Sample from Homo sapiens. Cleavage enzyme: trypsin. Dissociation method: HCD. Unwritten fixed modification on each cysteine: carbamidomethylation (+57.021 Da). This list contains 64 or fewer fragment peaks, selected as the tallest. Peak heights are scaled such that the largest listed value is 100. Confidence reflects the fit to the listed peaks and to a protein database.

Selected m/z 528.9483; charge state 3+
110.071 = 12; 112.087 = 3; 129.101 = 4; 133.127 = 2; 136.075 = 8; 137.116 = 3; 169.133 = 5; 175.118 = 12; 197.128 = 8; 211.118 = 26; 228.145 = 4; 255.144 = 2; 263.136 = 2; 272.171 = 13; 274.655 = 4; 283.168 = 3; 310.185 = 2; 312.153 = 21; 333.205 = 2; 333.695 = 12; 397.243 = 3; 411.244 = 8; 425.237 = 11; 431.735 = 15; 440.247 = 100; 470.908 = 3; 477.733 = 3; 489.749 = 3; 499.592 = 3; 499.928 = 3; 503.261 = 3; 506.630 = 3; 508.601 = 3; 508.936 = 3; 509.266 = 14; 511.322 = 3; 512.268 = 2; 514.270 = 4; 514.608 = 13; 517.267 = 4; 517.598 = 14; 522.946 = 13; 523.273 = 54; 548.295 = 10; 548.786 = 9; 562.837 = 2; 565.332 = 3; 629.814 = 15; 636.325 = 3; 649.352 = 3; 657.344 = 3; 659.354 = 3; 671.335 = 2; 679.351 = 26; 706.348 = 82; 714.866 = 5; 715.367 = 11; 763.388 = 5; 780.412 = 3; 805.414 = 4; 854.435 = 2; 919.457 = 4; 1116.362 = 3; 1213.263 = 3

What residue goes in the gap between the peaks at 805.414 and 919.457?
The interval measures 114.043 and matches asparagine (N), residue mass 114.043.

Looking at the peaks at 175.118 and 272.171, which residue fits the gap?
Between the peaks lies a gap of 97.053, matching proline (P), for which the residue mass is 97.053.

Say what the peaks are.
y1 +R	175.118
y2 +P	272.171
y4 +HR	565.332
y4^2+	283.168
y5^2+ +T	333.695
y6 +N	780.412
y7^2+ +V	440.247
y10^2+ +YTD	629.814
y11^2+ +V	679.351
b2 +AR	228.145
b6	706.348
b7 +V	805.414
b8 +N	919.457
b11^2+ +THR	657.344
y2-17	255.144
y3-17	411.244
y4-17^2+	274.655
y5-17	649.352
y6-17	763.388
y7-17^2+	431.735
b2-17	211.118
b3-17	310.185
precursor-18^3+	522.946
precursor-17^3+	523.273
internal VY	263.136
Imm-H	110.071
Imm-R-17	112.087
Imm-Y	136.075

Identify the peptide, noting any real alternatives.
{"ARVYTDVNTHRPR": "confident, 99%"}

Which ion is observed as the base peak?
m/z 440.247 = y7^2+; the last 7 residues (VNTHRPR), charge 2+.

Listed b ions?
b2, b6, b7, b8 and b11.

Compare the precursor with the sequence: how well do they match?
The m/z calculates to 528.9500, so the error is -3.2 ppm.

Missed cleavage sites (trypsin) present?
Cleavage was missed after R2, for a total of 1.